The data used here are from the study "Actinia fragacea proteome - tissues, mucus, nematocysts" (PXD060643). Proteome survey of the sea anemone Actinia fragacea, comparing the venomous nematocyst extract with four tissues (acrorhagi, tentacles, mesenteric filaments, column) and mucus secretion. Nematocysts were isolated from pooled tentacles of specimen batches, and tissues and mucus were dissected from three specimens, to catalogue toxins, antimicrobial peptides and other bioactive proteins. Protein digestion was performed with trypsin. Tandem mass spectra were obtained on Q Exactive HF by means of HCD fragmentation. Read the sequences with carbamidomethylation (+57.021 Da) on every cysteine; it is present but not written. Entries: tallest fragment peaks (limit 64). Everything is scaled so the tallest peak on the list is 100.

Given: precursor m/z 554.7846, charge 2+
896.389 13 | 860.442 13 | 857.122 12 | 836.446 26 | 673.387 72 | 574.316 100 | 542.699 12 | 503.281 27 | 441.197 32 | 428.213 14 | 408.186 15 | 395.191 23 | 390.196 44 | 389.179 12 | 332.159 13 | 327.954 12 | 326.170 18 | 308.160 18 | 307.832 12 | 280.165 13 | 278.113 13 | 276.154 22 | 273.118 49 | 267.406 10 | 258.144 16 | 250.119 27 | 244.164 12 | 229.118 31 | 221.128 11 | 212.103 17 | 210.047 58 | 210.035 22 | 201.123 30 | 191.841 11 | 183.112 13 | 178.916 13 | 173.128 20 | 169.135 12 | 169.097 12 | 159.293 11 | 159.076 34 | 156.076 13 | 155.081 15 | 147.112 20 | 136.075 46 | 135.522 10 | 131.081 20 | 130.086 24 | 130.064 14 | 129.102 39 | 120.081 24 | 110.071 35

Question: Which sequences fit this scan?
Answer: TGNYVALNEK 0.99

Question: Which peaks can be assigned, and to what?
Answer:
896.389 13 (?) | 860.442 13 (?) | 857.122 12 (?) | 836.446 26 (y7) | 673.387 72 (y6) | 574.316 100 (y5) | 542.699 12 (?) | 503.281 27 (y4) | 441.197 32 (?) | 428.213 14 (internal ALNE) | 408.186 15 (?) | 395.191 23 (?) | 390.196 44 (y3) | 389.179 12 (?) | 332.159 13 (?) | 327.954 12 (?) | 326.170 18 (?) | 308.160 18 (?) | 307.832 12 (?) | 280.165 13 (?) | 278.113 13 (internal NY) | 276.154 22 (y2) | 273.118 49 (b3) | 267.406 10 (?) | 258.144 16 (y2-18) | 250.119 27 (internal NY-28) | 244.164 12 (?) | 229.118 31 (?) | 221.128 11 (?) | 212.103 17 (?) | 210.047 58 (?) | 210.035 22 (?) | 201.123 30 (?) | 191.841 11 (?) | 183.112 13 (?) | 178.916 13 (?) | 173.128 20 (?) | 169.135 12 (?) | 169.097 12 (?) | 159.293 11 (?) | 159.076 34 (b2) | 156.076 13 (?) | 155.081 15 (?) | 147.112 20 (y1) | 136.075 46 (imm(Y)) | 135.522 10 (?) | 131.081 20 (a2) | 130.086 24 (y1-17) | 130.064 14 (?) | 129.102 39 (y1-18) | 120.081 24 (?) | 110.071 35 (?)

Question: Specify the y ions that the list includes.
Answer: y1, y2, y3, y4, y5, y6 and y7.

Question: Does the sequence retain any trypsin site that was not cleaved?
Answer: No site was missed.

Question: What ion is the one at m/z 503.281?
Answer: Assignment for m/z 503.281: y4, i.e. the last 4 residues (LNEK), charge 1+.

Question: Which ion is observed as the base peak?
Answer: That's y5 at m/z 574.316, in other words the last 5 residues (ALNEK), charge 1+.